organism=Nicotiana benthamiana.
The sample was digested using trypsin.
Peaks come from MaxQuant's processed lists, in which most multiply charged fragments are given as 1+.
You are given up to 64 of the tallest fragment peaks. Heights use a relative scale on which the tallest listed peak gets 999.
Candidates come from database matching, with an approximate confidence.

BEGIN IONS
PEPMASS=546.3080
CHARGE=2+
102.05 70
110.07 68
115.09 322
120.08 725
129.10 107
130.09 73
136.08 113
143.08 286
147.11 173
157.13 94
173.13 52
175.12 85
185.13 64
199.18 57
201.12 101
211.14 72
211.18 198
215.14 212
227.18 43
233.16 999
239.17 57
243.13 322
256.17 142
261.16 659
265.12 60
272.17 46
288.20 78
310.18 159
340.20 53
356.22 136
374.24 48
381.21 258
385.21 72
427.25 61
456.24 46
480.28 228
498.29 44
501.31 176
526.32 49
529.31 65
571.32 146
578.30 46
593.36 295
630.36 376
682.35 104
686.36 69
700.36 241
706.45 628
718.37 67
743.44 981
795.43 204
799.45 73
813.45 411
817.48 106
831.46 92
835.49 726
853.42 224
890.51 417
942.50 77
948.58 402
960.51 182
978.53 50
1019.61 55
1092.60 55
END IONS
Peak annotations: 102.05 (imm E) | 120.08 (imm F) | 129.10 (y1-H2O+) | 130.09 (y1-NH3+) | 147.11 (y1+) | 199.18 (a2+) | 227.18 (b2+) | 374.24 (b3+) | 571.32 (b5-H2O+) | 700.36 (b6-H2O+) | 718.37 (b6+) | 813.45 (b7-H2O+) | 831.46 (b7+) | 960.51 (y8-H2O+) | 978.53 (y8+)
Candidate peptides: {"LLFTNELNK": 0.50, "LIFTNELNK": 0.50}